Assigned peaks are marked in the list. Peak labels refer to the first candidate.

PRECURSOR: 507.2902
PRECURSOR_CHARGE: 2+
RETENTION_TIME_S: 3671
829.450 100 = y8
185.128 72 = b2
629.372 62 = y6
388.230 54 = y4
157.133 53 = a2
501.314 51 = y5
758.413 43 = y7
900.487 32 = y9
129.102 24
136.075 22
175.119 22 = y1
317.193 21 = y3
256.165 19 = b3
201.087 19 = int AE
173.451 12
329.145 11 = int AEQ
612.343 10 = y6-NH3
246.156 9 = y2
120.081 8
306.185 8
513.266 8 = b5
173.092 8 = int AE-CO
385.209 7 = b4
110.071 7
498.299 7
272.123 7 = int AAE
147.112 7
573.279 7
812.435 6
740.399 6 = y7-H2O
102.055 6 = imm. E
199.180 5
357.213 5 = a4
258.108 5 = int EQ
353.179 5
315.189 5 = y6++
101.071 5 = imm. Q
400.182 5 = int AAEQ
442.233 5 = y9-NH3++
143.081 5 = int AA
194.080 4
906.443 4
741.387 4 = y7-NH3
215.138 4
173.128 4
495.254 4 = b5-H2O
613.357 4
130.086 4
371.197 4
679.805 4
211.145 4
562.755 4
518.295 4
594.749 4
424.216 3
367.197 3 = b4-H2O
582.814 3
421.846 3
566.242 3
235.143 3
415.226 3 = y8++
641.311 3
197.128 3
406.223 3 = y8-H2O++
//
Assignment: LAAEQLAAAR
Reliability: firm
Modifications: none
Calculated mass: 1012.5665 Da
Bond coverage: 9 of 9
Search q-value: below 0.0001
Protein: Large ribosomal subunit protein bL9 (rplI, C0CUJ5)
Location: 57-66
Neutral mass: 1012.566 Da
Order not fixed by the main ion series: none

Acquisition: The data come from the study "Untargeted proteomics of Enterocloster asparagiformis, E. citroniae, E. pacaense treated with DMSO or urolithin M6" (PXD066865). Sample details: material: cell lysate; treatment: vehicle (DMSO); time: 4 h. Peptides were generated by digestion with trypsin. The instrument was Orbitrap Fusion.